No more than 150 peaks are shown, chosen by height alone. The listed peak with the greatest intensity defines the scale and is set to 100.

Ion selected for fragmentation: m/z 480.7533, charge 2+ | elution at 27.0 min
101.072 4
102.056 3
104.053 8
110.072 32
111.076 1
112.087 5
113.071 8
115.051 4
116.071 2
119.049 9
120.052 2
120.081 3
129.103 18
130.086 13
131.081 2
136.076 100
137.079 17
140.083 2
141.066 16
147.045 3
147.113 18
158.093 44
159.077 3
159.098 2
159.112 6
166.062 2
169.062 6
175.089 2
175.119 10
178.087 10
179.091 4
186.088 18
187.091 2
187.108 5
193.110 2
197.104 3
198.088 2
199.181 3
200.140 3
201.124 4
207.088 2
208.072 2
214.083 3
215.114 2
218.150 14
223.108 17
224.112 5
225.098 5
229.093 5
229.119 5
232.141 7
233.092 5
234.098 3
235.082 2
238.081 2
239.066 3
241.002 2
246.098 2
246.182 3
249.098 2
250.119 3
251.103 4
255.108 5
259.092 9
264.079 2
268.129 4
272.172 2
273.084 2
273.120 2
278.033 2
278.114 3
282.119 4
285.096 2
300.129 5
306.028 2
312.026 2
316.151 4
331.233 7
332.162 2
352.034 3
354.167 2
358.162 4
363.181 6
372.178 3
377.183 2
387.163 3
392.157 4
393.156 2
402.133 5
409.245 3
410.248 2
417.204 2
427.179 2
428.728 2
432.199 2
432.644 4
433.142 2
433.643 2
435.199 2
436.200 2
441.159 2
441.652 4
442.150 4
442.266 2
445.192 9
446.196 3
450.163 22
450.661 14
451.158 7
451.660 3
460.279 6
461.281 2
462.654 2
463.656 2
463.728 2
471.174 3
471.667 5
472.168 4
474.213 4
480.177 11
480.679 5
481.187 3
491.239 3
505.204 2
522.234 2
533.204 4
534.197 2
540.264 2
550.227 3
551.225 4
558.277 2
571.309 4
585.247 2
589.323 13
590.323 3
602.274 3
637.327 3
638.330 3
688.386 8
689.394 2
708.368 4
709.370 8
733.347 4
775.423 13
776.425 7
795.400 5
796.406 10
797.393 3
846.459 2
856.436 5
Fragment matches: y1 +K = 147.113, y2 +A = 218.150, y3 +I = 331.233, y4 +E = 460.279, y5 +E = 589.323, y6 +V = 688.386, y7 +S = 775.423, y8 +A = 846.459, b2 +NA = 186.088, b3 +S = 273.120, y1-18 = 129.103, y1-17 = 130.086, y2-18 = 200.140, y2-17 = 201.124, y4-18 = 442.266, y5-18 = 571.309, b2-17 = 169.062, b3-18 = 255.108, a2 = 158.093, internal SVE = 316.151, internal EEI-18 = 354.167, internal VEE = 358.162, internal EEI = 372.178, internal SVEE = 445.192, E immonium = 102.056, a2 isotope = 159.098, b2 isotope = 187.091, internal SVEE isotope = 446.196, y4 isotope = 461.281, y5 isotope = 590.323, y6 isotope = 689.394, y7 isotope = 776.425
Proposed peptide: NASVEEIAK, 99%
Modified residues: none | Elemental formula: C40H69N11O16 | Calculated mass: 959.4924 Da | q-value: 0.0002 | Observed mass: 959.492 Da | Order not shown by the fragments: none

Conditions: Digested with trypsin. Fragmentation by HCD; spectra measured on Q Exactive HF.